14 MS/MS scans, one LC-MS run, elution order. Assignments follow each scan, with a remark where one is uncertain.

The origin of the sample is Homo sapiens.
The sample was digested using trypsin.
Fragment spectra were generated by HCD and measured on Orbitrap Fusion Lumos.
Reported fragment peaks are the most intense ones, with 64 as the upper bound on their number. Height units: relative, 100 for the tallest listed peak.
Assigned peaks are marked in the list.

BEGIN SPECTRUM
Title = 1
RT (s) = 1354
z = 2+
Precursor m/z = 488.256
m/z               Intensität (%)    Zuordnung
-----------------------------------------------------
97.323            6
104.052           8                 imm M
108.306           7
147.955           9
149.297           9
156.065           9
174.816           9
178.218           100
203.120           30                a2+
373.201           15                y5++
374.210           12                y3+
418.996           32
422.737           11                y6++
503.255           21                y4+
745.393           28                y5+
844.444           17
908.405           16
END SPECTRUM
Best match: MVK[GG]EAQR
Assignment confidence: 99%
Not ruled out: nothing close
Calculated monoisotopic mass: 974.4967 Da
Intensity explained: 37%
Order taken from the database: A5-R7

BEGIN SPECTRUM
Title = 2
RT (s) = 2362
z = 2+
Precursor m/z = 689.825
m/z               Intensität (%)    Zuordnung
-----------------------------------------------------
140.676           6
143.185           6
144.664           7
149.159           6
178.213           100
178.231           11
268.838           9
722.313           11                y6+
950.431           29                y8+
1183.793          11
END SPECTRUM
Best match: WK[GG]EVAQDC[Carbamidomethyl]TK
Assignment confidence: 60%
Not ruled out: nothing close

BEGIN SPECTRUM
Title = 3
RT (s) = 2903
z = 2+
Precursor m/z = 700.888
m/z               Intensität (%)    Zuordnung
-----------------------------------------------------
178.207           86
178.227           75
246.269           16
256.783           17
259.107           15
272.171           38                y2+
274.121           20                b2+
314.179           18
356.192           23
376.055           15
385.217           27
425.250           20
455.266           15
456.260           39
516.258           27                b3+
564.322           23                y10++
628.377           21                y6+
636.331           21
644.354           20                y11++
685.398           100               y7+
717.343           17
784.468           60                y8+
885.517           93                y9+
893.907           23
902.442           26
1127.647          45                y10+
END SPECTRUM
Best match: LC[Carbamidomethyl]K[GG]TVGATALPR
Assignment confidence: 99%
Not ruled out: nothing close
Calculated monoisotopic mass: 1399.7606 Da
Intensity explained: 50%
Order taken from the database: A7-L10, P11-R12

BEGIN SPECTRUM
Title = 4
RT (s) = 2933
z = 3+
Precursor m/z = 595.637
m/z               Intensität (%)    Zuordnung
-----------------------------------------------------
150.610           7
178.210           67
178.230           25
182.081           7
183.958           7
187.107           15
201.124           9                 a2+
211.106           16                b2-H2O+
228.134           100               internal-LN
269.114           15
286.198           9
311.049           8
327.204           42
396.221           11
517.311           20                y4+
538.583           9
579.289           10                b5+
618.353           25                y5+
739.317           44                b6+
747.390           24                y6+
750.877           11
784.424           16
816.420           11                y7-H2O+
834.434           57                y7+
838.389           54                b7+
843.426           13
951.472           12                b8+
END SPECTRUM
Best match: DLNHVC[Carbamidomethyl]VISETGK[GG]AK
Assignment confidence: 95%
Not ruled out: nothing close
Calculated monoisotopic mass: 1783.8887 Da
Intensity explained: 60%
Order taken from the database: D1-V5, G12-K15

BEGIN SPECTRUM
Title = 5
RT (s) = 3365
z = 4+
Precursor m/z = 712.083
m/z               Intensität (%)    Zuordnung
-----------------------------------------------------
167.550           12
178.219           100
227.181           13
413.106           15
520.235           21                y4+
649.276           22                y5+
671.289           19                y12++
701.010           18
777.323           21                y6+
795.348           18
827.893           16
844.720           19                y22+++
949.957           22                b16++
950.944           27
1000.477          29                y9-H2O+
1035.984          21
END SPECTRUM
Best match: AK[GG]C[Carbamidomethyl]FEKNEAIQAAHDAVAQEGQC[Carbamidomethyl]R
Assignment confidence: 45%
Not ruled out: AKC[Carbamidomethyl]FEK[GG]NEAIQAAHDAVAQEGQC[Carbamidomethyl]R, 45%
The peaks do not settle the modification site.

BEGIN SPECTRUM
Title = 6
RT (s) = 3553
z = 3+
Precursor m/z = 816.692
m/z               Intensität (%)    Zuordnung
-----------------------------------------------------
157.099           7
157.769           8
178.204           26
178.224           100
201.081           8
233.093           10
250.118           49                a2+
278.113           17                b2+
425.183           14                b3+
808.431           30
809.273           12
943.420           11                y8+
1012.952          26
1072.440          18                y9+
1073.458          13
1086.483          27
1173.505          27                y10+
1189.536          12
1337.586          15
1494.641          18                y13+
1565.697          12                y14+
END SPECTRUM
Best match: NYFTDK[GG]AASYTEEDENHTAK
Assignment confidence: 90%
Not ruled out: nothing close
Calculated monoisotopic mass: 2447.0513 Da
Intensity explained: 36%
Order taken from the database: N1-Y2, T4-K6, A8-Y10, E13-K20

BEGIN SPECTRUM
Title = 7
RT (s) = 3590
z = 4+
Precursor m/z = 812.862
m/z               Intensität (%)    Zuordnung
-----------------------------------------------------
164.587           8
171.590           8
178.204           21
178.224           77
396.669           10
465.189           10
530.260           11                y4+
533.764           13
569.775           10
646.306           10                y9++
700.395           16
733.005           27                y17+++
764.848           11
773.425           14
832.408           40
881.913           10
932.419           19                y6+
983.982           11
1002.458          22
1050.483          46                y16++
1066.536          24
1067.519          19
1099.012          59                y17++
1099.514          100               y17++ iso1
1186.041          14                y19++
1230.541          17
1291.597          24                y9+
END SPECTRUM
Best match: C[Carbamidomethyl]SDVSELSSSPPGPYHQEPYVC[Carbamidomethyl]K[GG]PEER
Assignment confidence: 60%
Not ruled out: nothing close

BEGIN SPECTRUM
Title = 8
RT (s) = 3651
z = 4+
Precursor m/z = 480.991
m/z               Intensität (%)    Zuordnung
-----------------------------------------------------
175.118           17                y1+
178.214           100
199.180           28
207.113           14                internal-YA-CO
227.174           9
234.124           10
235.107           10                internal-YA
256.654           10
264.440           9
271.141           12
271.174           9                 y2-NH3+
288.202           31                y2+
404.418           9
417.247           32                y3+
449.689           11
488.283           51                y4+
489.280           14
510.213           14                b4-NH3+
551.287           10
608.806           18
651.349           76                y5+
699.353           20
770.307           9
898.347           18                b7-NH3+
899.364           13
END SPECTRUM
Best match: QNFHMEQLK[GG]YAELR
Assignment confidence: 90%
Not ruled out: nothing close
Calculated monoisotopic mass: 1919.9312 Da
Intensity explained: 49%
Order taken from the database: Q1-K9

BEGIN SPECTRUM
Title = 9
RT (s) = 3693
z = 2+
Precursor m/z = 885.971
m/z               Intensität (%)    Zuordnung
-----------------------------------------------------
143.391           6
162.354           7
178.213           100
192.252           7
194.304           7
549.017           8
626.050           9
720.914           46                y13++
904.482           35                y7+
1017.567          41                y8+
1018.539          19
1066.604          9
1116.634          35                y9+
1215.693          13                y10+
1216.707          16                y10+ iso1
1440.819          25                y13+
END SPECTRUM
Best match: SQDPGAVVLGK[GG]SLTER
Assignment confidence: 90%
Not ruled out: nothing close
Calculated monoisotopic mass: 1769.9272 Da
Intensity explained: 55%
Order taken from the database: S1-D3, P4-A6, G10-R16

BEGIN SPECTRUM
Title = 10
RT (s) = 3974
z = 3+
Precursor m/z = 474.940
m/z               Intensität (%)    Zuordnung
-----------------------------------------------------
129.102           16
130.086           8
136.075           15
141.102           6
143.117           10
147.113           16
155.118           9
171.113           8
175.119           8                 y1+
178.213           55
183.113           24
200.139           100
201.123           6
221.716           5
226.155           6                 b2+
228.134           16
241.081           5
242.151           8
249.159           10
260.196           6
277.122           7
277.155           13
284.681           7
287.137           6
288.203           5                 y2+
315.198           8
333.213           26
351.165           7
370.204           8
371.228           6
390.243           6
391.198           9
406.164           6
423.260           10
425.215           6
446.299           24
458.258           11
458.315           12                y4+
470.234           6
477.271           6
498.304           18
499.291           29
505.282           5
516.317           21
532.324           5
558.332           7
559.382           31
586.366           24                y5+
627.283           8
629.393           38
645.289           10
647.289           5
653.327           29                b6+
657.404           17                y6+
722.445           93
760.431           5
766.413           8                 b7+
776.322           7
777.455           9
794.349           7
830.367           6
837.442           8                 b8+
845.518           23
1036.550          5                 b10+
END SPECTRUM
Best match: KPSPQDIAQAVLR
Assignment confidence: 90%
Not ruled out: nothing close
Calculated monoisotopic mass: 1421.7991 Da
Intensity explained: 13%
Order taken from the database: K1-P2, S3-D6
Apparently also in the isolation window: NLYIISVK [z=2] - 147.11 = y1+ | 228.13 = b2+ | 333.21 = y3+ | 391.20 = b3+ | 446.30 = y4+ | 559.38 = y5+ | 722.45 = y6+

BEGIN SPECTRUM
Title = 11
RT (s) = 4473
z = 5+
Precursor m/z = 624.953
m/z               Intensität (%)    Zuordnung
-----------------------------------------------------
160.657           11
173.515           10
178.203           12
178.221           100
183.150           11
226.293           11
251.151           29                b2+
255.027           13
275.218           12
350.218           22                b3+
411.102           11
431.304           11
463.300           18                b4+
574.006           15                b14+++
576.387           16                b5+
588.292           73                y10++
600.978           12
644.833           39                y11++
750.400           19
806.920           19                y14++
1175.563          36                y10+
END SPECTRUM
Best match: IHVILAQK[GG]LQHINPLLPAC[Carbamidomethyl]LNKEESK
Assignment confidence: 90%
Not ruled out: nothing close
Calculated monoisotopic mass: 3119.7278 Da
Intensity explained: 54%
Order taken from the database: I1-H2, A6-I12, N13-P14, P17-K26

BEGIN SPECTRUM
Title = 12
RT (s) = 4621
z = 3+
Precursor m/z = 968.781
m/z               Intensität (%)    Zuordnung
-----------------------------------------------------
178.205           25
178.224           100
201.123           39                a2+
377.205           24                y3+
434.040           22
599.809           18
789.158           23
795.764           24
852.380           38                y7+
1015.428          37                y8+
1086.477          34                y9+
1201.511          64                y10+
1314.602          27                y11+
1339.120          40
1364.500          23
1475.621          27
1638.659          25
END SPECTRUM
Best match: VEPEVK[GG]DSLGVYC[Carbamidomethyl]IDAYNETMTEK
Assignment confidence: 90%
Not ruled out: nothing close
Calculated monoisotopic mass: 2903.3205 Da
Intensity explained: 44%
Order taken from the database: V1-C13, N18-M21, T22-K24

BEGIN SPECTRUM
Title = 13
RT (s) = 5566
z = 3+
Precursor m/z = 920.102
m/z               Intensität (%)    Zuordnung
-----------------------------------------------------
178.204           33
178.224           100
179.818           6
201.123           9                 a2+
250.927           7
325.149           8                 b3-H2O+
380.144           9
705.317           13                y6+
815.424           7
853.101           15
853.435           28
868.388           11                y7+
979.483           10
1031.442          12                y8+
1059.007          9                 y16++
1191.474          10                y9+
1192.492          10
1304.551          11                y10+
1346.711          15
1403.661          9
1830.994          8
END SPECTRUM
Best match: EVNLWC[Carbamidomethyl]PTLK[GG]VLC[Carbamidomethyl]YYGSQEER
Assignment confidence: 90%
Not ruled out: nothing close
Calculated monoisotopic mass: 2757.2891 Da
Intensity explained: 25%
Order taken from the database: E1-W5, C6-V11, G16-R21

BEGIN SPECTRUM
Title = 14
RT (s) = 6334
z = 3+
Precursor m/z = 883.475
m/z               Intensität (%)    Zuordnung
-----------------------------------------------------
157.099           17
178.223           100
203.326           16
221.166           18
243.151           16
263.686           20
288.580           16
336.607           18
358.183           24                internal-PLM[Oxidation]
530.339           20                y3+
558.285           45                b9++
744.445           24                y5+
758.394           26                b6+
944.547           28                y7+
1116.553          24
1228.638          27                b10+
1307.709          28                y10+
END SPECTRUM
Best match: RVMEELPLM[Oxidation]LLSEFSLVDK[GG]LR
Assignment confidence: 90%
Not ruled out: nothing close
Calculated monoisotopic mass: 2647.4077 Da
Intensity explained: 47%
Order taken from the database: R1-L6, P7-M9, S12-F14, S15-L16, V17-D18, K19-R21